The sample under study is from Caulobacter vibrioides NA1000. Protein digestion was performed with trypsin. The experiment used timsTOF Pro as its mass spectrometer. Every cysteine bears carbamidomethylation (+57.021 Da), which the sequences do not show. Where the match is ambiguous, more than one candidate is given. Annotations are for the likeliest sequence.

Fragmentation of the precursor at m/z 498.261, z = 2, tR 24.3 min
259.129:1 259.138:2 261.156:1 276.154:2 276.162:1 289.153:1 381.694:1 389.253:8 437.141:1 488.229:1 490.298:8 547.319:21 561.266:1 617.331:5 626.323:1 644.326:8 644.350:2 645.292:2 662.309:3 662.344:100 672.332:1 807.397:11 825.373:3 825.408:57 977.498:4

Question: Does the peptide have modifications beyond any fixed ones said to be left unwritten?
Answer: Yes: deamidation on N4.

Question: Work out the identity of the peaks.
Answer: y3 +LTR 389.253, y4 +T 490.298, y5 +G 547.319, y6 +N(deam) 662.344, y7 +Y 825.408, y2-NH3 259.138, y7-H2O 807.397

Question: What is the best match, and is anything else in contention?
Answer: {"GLYN(deam)GTLTR": "very strong, 99%"}

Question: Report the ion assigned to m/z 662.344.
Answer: That peak, m/z 662.344, is y6: the last 6 residues (NGTLTR), charge 1+.